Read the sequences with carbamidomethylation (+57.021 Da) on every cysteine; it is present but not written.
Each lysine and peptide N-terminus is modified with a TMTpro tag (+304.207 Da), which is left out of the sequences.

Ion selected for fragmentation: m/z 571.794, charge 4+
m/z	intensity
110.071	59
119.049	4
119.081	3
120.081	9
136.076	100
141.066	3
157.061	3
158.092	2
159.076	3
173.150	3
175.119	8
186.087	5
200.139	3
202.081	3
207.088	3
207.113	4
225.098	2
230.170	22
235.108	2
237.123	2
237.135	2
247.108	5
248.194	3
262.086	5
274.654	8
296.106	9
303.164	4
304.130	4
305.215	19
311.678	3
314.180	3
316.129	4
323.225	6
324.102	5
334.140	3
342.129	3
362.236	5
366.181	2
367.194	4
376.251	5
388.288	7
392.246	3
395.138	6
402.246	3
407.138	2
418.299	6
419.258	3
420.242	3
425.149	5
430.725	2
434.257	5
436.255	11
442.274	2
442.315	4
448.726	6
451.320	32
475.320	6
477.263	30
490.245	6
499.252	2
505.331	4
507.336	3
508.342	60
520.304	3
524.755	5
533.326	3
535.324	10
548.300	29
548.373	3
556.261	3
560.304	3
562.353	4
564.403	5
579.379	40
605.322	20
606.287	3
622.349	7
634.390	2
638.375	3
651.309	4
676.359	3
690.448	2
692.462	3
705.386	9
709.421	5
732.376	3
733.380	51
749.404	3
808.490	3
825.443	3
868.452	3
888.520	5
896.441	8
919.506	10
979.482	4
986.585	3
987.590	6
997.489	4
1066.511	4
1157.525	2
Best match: GDAGQYTCYASNIAGK
Estimated confidence: confident, 99%
Modified residues: only the fixed ones
Chemical formula: C86[13C]14H156N22[15N]4O32S
Monoisotopic mass: 2283.1451 Da
Explained intensity: 57%
Organism: Homo sapiens
Peaks accounted for: 136.076 is imm Y, 141.066 is int AS-18, 158.092 is int GQ-28, 159.076 is int AS, 186.087 is int GQ, 202.081 is int SN, 207.113 is int YA-28, 235.108 is int YA, 262.086 is int TC, 296.106 is int CY-28, 305.215 is intact tag, 324.102 is int CY, 362.236 is b1, 395.138 is int CYA, 407.138 is int YTC-18, 425.149 is int YTC, 451.320 is y1, 477.263 is b2, 508.342 is y2, 520.304 is a3, 548.300 is b3, 562.353 is y3-17, 579.379 is y3, 605.322 is b4, 692.462 is y4, 705.386 is a5, 733.380 is b5, 868.452 is a6, 896.441 is b6, 979.482 is b7-18, 997.489 is b7, 1157.525 is b8

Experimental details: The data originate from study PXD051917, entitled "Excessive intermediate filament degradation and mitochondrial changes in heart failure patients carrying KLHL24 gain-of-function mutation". Organism of origin: Homo sapiens. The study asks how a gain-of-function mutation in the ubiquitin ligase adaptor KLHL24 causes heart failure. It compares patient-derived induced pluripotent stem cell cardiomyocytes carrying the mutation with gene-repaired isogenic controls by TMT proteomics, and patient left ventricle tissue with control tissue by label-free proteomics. Enzyme used for proteolysis: trypsin. Fragmentation was carried out by HCD, with Orbitrap Exploris 480 as the instrument.